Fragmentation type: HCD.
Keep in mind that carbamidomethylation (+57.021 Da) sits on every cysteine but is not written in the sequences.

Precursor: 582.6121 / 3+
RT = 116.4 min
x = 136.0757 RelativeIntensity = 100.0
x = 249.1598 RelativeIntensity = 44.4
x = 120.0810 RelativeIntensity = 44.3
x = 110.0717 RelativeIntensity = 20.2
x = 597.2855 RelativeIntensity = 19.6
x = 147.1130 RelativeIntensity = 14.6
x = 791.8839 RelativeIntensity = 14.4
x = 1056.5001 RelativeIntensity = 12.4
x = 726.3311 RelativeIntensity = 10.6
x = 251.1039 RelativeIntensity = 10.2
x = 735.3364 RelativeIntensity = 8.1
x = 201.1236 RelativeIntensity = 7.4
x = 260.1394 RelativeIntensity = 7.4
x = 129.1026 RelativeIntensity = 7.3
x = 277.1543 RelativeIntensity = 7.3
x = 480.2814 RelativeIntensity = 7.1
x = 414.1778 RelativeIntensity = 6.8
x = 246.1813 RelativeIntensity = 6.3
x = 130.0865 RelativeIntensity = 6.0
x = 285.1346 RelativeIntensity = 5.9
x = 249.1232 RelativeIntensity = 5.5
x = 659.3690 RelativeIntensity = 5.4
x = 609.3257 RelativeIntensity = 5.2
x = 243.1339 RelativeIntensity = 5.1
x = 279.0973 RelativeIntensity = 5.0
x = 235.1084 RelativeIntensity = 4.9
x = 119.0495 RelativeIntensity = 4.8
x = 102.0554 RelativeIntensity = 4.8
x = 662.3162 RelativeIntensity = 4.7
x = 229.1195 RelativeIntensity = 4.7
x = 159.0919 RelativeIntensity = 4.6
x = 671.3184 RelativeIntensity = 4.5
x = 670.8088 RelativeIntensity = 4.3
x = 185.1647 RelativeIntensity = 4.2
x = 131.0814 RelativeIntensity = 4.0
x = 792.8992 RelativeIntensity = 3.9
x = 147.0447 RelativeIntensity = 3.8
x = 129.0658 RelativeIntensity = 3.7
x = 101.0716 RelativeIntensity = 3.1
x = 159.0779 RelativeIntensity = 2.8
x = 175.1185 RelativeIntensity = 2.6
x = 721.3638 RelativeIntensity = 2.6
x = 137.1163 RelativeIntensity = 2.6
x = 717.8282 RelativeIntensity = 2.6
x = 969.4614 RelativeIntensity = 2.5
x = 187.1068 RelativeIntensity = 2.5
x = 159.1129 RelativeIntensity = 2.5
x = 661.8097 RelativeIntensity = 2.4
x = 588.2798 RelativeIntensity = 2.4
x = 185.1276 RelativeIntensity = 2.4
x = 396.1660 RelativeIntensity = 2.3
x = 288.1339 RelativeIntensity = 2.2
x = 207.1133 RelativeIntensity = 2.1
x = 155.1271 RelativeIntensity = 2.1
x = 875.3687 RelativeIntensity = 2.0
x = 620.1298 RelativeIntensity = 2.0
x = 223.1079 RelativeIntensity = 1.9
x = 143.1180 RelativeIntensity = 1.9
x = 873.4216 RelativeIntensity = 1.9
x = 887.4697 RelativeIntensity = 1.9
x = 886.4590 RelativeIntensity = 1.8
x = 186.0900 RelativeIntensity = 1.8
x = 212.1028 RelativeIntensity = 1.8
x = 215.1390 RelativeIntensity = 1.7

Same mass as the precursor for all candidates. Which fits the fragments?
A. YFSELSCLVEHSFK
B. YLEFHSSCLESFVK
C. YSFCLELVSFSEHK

B.

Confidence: 99%
Assigned peaks: {"102.06": "Imm-E", "110.07": "Imm-H", "120.08": "Imm-F", "129.10": "y1-H2O", "130.09": "y1-NH3", "136.08": "Imm-Y", "147.11": "y1", "207.11": "int(SF-CO)", "215.14": "int(LE-CO)", "235.11": "int(SF)", "243.13": "int(LE)", "246.18": "y2", "249.16": "a2", "277.15": "b2", "285.13": "int(FH)", "396.17": "int(EFH-H2O)", "414.18": "int(EFH)", "480.28": "y4", "588.28": "y10-H2O++", "597.29": "y10++", "609.33": "y5", "661.81": "y11-H2O++", "670.81": "y11++", "726.33": "y12-H2O++", "735.34": "y12++", "791.88": "y13++", "969.46": "y8", "1056.50": "y9"}